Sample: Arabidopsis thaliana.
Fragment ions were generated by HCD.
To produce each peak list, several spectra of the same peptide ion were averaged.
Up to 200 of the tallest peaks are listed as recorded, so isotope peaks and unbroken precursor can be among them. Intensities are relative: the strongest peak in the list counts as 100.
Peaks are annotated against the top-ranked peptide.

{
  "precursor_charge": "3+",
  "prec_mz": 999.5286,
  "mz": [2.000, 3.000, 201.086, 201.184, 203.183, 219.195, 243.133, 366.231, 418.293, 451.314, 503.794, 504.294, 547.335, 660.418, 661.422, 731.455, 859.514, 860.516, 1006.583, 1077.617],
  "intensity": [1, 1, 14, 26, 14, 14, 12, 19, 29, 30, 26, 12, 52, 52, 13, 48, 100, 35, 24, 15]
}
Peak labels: 451.314: y1 +K(itraq8), 418.293: b1 +(itraq8)-L, 547.335: b2 +E, 660.418: b3 +L, 731.455: b4 +A, 859.514: b5 +Q, 1006.583: b6 +F, 1077.617: b7 +A, 661.422: y3-H2O, 201.086: internal-AE, 243.133: internal-EL, 860.516: b5 13C
First choice: (itraq8)-LELAQFAELEAFSQFSSDLDK(itraq8)
Certainty: 0.90
Modifications: an iTRAQ 8-plex tag on the N-terminus and an iTRAQ 8-plex tag on K21
Chemical formula: C122[13C]14H210N30[15N]2O43
Monoisotopic mass: 2995.5640 Da
Intensity explained: 79%
Bond coverage: 8 of 20
Source protein: ATP synthase subunit alpha, chloroplastic (atpA, P56757)
Species: Arabidopsis thaliana
Order taken from the database: E8-D20